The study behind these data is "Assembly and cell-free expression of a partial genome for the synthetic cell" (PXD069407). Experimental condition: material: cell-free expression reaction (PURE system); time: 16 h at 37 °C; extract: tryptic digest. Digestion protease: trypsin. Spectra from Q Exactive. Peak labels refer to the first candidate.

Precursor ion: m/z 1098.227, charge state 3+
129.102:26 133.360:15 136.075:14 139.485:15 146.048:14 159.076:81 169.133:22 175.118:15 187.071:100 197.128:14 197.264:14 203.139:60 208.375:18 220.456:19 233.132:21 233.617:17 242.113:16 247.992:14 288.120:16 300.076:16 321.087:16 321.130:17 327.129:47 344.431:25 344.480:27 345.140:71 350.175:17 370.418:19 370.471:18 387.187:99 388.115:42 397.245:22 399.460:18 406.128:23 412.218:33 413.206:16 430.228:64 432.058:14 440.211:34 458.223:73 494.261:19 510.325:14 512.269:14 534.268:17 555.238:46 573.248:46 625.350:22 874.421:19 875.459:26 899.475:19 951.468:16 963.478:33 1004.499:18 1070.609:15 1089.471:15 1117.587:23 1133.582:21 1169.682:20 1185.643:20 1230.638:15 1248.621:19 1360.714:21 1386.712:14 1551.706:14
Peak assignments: 203.139 is y2 | 350.175 is y3 | 963.478 is y8 | 1133.582 is y10 | 1248.621 is y11 | 1360.714 is y25^2 | 187.071 is b2 | 288.120 is b3 | 345.140 is b4 | 458.223 is b5 | 573.248 is b6 | 327.129 is b4-H2O | 440.211 is b5-H2O | 555.238 is b6-H2O | 951.468 is b10-H2O | 159.076 is a2 | 430.228 is a5 | 169.133 is int PV-CO | 197.128 is int PV | 387.187 is int TGID | 388.115 is int EEM[Oxidation]-H2O | 397.245 is int PVSL | 406.128 is int EEM[Oxidation] | 510.325 is int PVSLI
Assignment: DATGIDPVSLIAFDKVVMTADAVKQVEEM[Oxidation]LA, highly likely, 90%
Modified residues: oxidation on M29
Calculated monoisotopic mass: 3291.6618 Da
Intensity explained: 58%
Bonds covered: 10 of 30
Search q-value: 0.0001
Precursor neutral mass: 3291.659 Da
Order taken from the database: D1-A2, P7-A20, A22-V23, K24-E28, L30-A31